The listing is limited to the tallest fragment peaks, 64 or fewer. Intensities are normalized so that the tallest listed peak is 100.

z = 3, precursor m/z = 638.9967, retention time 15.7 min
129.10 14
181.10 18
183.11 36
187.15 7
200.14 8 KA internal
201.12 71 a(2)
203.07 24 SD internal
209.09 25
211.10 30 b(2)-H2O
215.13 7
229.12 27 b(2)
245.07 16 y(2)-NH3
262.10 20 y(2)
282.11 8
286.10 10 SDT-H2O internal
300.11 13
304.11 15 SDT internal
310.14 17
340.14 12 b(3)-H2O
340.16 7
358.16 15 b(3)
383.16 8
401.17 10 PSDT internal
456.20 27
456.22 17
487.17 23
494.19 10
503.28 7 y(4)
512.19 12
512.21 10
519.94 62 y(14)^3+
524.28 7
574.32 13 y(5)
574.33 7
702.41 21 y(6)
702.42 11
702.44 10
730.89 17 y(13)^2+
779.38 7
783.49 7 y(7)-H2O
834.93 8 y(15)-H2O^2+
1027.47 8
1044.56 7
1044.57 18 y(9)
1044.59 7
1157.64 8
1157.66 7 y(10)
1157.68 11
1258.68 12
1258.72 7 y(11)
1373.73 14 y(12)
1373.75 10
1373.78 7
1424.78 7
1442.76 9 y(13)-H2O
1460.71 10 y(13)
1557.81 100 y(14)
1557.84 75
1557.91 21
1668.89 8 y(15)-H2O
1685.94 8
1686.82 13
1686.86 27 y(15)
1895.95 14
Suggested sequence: EVEPSDTIENVKAKIQD (prob. 0.99)
Elemental formula: C81H135N21O32
Theoretical neutral mass: 1913.9582 Da
Error: +5.3 ppm
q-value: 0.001
Precursor neutral mass: 1913.968 Da
Residues the ladder does not order: E1-V2, E9-V11, K14-I15, Q16-D17

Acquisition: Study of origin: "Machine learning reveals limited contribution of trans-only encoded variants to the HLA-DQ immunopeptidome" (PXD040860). The biological source of the sample is Homo sapiens. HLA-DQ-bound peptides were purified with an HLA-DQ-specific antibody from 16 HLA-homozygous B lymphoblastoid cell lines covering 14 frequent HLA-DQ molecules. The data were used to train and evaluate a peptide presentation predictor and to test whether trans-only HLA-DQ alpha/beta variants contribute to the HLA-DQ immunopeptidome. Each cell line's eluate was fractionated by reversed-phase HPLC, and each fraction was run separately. Sample details: run type: fraction series; strain: IHW09060; material: HLA-homozygous B lymphoblastoid cells; medium: RPMI with 15% fetal bovine serum and sodium pyruvate; extract: HLA-DQ-bound peptides (SPVL3 antibody affinity eluate); fraction: RP-HPLC fraction 20. Enzyme: none (no digestion step). Analysis was carried out on TripleTOF 5600.